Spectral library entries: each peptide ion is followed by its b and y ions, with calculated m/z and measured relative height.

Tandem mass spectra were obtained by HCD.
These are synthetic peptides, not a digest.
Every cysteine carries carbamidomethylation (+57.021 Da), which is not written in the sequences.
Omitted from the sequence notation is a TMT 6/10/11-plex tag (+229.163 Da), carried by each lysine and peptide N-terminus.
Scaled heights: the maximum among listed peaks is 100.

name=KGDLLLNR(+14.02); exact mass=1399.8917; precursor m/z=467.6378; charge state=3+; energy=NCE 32
# m/z	I	assignment
189.13	30	y1+
294.22	5	b1++
303.18	3	y2+
322.73	2	b2++
380.24	100	b3++
416.26	6	y3+
436.78	18	b4++
493.33	39	b5++
529.35	8	y4+
549.87	26	b6++
606.89	29	b7++
642.43	36	y5+
814.48	7	y7+
END

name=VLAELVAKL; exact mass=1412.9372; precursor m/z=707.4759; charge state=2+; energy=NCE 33
# m/z	I	assignment
132.10	3	y1+
329.24	92	b1+
330.24	6	y4++
442.32	50	b2+
489.36	29	y2+
513.36	35	b3+
560.40	50	y3+
641.93	100	b8++
659.47	40	y4+
755.49	39	b5+
772.55	31	y5+
854.55	32	b6+
901.59	24	y6+
925.59	16	b7+
972.63	39	y7+
1085.71	48	y8+
END

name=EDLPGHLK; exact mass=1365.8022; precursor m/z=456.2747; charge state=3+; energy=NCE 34
# m/z	I	assignment
313.71	51	y3++
342.22	6	y4++
359.21	4	b1+
376.28	79	y1+
390.75	27	y5++
439.73	32	b6++
447.29	16	y6++
474.24	69	b2+
489.36	100	y2+
496.27	4	b7++
504.81	1	y7++
587.32	44	b3+
626.42	6	y3+
683.44	13	y4+
684.38	3	b4+
741.40	56	b5+
780.49	4	y5+
878.46	1	b6+
END

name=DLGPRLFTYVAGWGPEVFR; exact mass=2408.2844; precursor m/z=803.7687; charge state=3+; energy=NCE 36
# m/z	I	assignment
175.12	78	y1+
345.20	67	b1+
384.73	33	b5++
421.26	44	y3+
458.28	11	b2+
515.30	22	b3+
565.33	22	b8++
646.86	78	b9++
696.40	67	b10++
704.37	78	y6+
731.92	44	b11++
760.43	67	b12++
853.47	11	b13++
881.98	44	b14++
890.45	33	y7+
947.47	78	y8+
976.51	11	y17++
995.03	22	b16++
1018.51	100	y9+
1033.05	67	y18++
1117.58	33	y10+
1280.64	22	y11+
1292.72	11	b9+
1381.69	22	y12+
END

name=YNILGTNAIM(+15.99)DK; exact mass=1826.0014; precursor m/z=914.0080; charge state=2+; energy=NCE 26
# m/z	I	assignment
376.28	100	y1+
393.23	29	b1+
507.28	29	b2+
620.36	43	b3+
733.44	57	b4+
891.51	14	b6+
1076.59	14	b8+
1094.57	43	y8+
1189.68	14	b9+
1207.66	29	y9+
1451.74	29	b11+
END

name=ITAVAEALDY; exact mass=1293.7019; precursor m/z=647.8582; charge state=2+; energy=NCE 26
# m/z	I	assignment
182.08	22	y1+
297.11	42	y2+
410.19	4	y3+
481.23	3	y4+
515.34	7	b3+
614.41	52	b4+
685.44	48	b5+
814.49	70	b6+
885.52	100	b7+
998.61	23	b8+
1113.64	13	b9+
END

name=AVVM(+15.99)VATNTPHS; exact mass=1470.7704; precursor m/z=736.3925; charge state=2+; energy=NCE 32
# m/z	I	assignment
243.11	29	y2+
301.21	15	b1+
340.16	100	y3+
400.28	22	b2+
441.21	7	y4+
499.34	28	b3+
555.25	7	y5+
646.38	29	b4+
656.30	7	y6+
683.87	25	b11++
745.45	28	b5+
816.49	32	b6+
826.41	3	y8+
917.53	20	b7+
973.44	2	y9+
1031.58	31	b8+
1072.51	3	y10+
1132.62	48	b9+
END

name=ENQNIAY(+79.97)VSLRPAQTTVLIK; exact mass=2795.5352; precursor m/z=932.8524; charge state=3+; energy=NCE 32
# m/z	I	assignment
359.21	33	b1+
376.28	92	y1+
473.26	17	b2+
489.36	31	y2+
601.31	11	b3+
602.44	32	y3+
678.43	37	y10++
701.51	11	y4+
715.36	17	b4+
778.49	13	y12++
799.40	100	b11++
802.56	12	y5+
828.44	10	b5+
899.48	27	b6+
903.61	16	y6+
949.54	11	y14++
985.06	28	y15++
1041.60	24	y16++
1098.06	10	b17++
1098.62	33	y17++
1142.51	11	b7+
1199.76	39	y9+
1211.14	39	b19++
1219.67	22	y19++
END

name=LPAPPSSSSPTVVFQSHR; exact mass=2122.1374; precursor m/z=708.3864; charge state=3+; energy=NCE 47
# m/z	I	assignment
175.12	21	y1+
264.14	6	y4++
312.18	4	y2+
343.25	40	b1+
399.21	5	y3+
440.31	15	b2+
511.34	100	b3+
527.27	5	y4+
608.40	1	b4+
674.34	9	y5+
773.41	8	y6+
792.48	1	b6+
872.47	3	y7+
973.52	3	y8+
1070.57	5	y9+
END

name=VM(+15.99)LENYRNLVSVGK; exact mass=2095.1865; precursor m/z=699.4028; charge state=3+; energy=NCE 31
# m/z	I	assignment
329.24	47	b1+
376.28	15	y1+
433.30	57	y2+
476.27	8	b2+
532.37	26	y3+
551.35	4	y8++
576.31	29	b7++
589.36	6	b3+
619.40	100	y4+
632.88	10	y9++
633.33	10	b8++
689.90	61	y10++
718.47	36	y5+
739.41	21	b10++
754.43	16	y11++
782.92	12	b11++
810.97	26	y12++
831.55	22	y6+
832.44	19	b5+
860.97	7	b13++
884.48	32	y13++
945.59	30	y7+
995.51	9	b6+
END

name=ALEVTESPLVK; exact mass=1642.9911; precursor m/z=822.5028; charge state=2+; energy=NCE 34
# m/z	I	assignment
301.21	61	b1+
376.28	100	y1+
414.29	44	b2+
475.34	33	y2+
543.33	93	b3+
588.43	5	y3+
642.40	56	b4+
685.48	74	y4+
743.45	25	b5+
772.51	47	y5+
872.49	39	b6+
901.56	14	y6+
959.52	40	b7+
1002.60	33	y7+
1101.67	16	y8+
1169.66	9	b9+
1230.71	11	y9+
1268.73	9	b10+
1343.80	7	y10+
END

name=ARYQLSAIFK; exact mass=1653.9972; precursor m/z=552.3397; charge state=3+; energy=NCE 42
# m/z	I	assignment
229.16	19	b2++
262.18	1	y2++
301.21	6	b1+
310.69	8	b3++
374.72	19	b4++
376.28	59	y1+
431.26	7	b5++
474.78	39	b6++
510.30	44	b7++
523.34	100	y2+
566.84	17	b8++
620.37	20	b3+
636.43	24	y3+
640.37	4	b9++
707.47	16	y4+
748.43	6	b4+
794.50	16	y5+
861.51	3	b5+
907.58	5	y6+
948.55	7	b6+
1019.58	16	b7+
1035.64	1	y7+
1132.67	6	b8+
1198.70	2	y8+
1279.74	2	b9+
END

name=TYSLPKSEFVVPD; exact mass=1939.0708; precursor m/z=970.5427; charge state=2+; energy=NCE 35
# m/z	I	assignment
231.10	29	y2+
330.17	3	y3+
331.22	10	b1+
494.28	5	b2+
574.86	4	b6++
581.31	15	b3+
618.37	7	b7++
682.89	49	b8++
694.40	14	b4+
756.43	96	b9++
805.96	100	b10++
855.50	48	b11++
1246.69	2	y9+
1364.78	2	b8+
1511.85	2	b9+
1610.92	3	b10+
END

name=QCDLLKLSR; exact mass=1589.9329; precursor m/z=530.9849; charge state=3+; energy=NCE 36
# m/z	I	assignment
175.12	37	y1+
262.15	5	y2+
358.23	10	b1+
366.75	2	y4++
375.24	5	y3+
423.29	3	y5++
479.83	100	y6++
518.26	4	b2+
537.35	4	y7++
608.86	49	b6++
617.36	14	y8++
633.29	71	b3+
665.40	19	b7++
708.92	36	b8++
732.49	2	y4+
746.37	17	b4+
845.58	2	y5+
859.45	7	b5+
958.66	2	y6+
1073.69	1	y7+
1216.71	1	b6+
1233.72	4	y8+
END